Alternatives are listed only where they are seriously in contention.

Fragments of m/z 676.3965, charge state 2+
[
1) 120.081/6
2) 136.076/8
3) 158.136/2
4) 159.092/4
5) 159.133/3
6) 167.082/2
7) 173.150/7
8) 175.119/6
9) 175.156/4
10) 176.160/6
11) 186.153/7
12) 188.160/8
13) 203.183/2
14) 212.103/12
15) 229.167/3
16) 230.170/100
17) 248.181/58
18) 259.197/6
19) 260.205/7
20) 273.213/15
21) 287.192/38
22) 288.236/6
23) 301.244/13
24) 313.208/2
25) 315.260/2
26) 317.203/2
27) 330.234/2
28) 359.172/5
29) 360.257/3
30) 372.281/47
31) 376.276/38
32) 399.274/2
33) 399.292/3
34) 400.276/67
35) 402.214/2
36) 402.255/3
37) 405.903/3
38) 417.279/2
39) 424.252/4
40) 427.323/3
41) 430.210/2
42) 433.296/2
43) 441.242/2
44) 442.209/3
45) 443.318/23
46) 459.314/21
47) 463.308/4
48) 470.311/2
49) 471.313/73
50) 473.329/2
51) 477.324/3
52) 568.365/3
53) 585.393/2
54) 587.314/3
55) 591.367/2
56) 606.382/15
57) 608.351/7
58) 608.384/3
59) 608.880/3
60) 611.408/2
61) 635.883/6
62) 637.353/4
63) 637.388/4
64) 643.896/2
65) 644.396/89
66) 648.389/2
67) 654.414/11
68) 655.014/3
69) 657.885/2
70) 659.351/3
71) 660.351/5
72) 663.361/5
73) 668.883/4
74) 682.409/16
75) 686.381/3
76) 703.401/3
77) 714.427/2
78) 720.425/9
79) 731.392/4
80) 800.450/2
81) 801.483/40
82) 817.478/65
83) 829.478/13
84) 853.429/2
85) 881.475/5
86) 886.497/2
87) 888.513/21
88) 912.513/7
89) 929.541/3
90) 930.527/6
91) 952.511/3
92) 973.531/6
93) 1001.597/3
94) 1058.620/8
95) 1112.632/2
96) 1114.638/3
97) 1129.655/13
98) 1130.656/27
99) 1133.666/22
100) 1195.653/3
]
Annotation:
| m/z | ion |
|---|---|
| 376.276 | y1 +K(tmt) |
| 881.475 | y5 |
| 441.242 | y5(2+) |
| 952.511 | y6 +A |
| 287.192 | b1 +(tmt)-G |
| 400.276 | b2 +L |
| 471.313 | b3 +A |
| 568.365 | b4 +P |
| 682.409 | b5 +N |
| 829.478 | b6 +F |
| 459.314 | y2-64 |
| 606.382 | y3-64 |
| 720.425 | y4-64 |
| 817.478 | y5-64 |
| 888.513 | y6-64 |
| 1001.597 | y7-64 |
| 912.513 | b7-64 |
| 259.197 | a1 |
| 372.281 | a2 |
| 443.318 | a3 |
| 654.414 | a5 |
| 801.483 | a6 |
| 644.396 | prec-64(2+) |
| 359.172 | int(PNF) |
| 430.210 | int(APNF) |
| 120.081 | F immonium |
| 230.170 | whole tag |
Matches:
- (tmt)-GLAPNFM(ox)K(tmt) [80%]
- (tmt)-GIAPNFM(ox)K(tmt) [15%]
Observed mass: 1350.778 Da

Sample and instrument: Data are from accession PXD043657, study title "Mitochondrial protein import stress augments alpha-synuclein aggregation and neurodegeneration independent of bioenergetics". The sample was prepared from Mus musculus. Mouse model of Parkinson disease expressing A53T alpha-synuclein was compared with the same model carrying a mild mitochondrial protein import clogger (Ant1 mutant). Detergent-insoluble fractions of spinal cord were analysed by TMT proteomics to find co-aggregating mitochondrial proteins. The digestion used trypsin. Note that the instrument was Orbitrap Fusion Lumos.